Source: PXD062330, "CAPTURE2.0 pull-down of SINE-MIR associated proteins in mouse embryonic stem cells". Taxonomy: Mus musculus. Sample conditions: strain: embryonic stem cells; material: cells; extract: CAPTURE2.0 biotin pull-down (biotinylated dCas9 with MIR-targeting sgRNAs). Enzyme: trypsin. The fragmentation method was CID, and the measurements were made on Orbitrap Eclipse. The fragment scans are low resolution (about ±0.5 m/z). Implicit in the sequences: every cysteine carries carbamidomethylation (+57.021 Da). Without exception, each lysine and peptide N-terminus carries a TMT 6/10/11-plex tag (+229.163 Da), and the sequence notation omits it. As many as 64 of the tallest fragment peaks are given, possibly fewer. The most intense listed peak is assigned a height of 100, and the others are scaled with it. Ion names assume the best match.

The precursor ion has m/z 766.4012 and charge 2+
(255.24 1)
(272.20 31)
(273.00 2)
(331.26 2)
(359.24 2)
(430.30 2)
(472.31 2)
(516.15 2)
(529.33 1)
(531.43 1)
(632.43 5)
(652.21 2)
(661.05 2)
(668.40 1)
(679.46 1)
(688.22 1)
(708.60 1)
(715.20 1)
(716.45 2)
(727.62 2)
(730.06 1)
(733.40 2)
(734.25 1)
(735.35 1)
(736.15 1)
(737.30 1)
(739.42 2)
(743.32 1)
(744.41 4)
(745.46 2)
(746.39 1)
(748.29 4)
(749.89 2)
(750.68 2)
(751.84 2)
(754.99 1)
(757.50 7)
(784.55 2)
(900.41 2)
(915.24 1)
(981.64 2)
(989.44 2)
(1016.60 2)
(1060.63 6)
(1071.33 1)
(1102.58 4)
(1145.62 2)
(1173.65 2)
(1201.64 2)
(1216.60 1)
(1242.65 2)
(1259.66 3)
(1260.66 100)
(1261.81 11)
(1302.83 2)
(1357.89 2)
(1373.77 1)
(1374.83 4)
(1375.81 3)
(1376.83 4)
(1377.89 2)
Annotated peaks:
  272.20 y_2
  1102.58 y_9
  1201.64 y_10
  632.43 b_4
  1016.60 b_7
  1260.66 b_9
  1357.89 b_10
  757.50 precursor-H2O++
  1261.81 b_9 13C
Shortlist:
* TVTTPWTEDPR 0.99
Modified residues: only the fixed ones | Chemical formula: C65[13C]4H107N16[15N]O22 | Mass error: -0.2 ppm | Explained intensity: 63% | Cleavages seen: 6 of 10 | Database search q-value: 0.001 | Protein match: Scm polycomb group protein like 2 (Scml2, B1AVB3) | Species: Mus musculus